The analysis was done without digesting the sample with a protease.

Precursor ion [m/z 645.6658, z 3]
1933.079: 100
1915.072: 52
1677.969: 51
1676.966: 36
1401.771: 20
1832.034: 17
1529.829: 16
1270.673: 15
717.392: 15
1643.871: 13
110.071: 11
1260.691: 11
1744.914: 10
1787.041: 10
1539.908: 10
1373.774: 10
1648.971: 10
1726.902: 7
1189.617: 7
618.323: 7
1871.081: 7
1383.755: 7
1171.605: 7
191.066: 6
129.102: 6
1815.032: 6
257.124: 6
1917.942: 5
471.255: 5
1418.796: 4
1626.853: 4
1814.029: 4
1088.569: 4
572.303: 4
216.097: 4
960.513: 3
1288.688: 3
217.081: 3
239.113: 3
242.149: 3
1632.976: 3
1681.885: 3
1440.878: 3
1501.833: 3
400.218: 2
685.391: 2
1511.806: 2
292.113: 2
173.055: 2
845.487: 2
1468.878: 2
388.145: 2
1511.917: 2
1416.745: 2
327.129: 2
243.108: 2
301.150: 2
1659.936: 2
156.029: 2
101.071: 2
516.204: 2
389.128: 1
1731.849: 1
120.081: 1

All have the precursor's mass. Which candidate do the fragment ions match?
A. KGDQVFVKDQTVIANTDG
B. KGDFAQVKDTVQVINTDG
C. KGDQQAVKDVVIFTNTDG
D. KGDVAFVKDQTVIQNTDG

Which one? D, KGDVAFVKDQTVIQNTDG. The b and y ions that match come to 6 for A, 9 for B, 6 for C and 16 for D.

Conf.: 99%
Identified fragments: 101.071 -> imm. Q, 120.081 -> imm. F, 173.055 -> y2-18, 191.066 -> y2, 292.113 -> y3, 301.150 -> b3, 388.145 -> y4-18, 389.128 -> y4-17, 400.218 -> b4, 471.255 -> b5, 516.204 -> y5-18, 618.323 -> b6, 717.392 -> b7, 845.487 -> b8, 960.513 -> b9, 1088.569 -> b10, 1171.605 -> b11-18, 1189.617 -> b11, 1260.691 -> a12, 1270.673 -> b12-18, 1288.688 -> b12, 1373.774 -> a13, 1383.755 -> b13-18, 1401.771 -> b13, 1501.833 -> a14, 1511.806 -> b14-18, 1529.829 -> b14, 1626.853 -> b15-17, 1643.871 -> b15, 1726.902 -> b16-18, 1731.849 -> y16-18, 1744.914 -> b16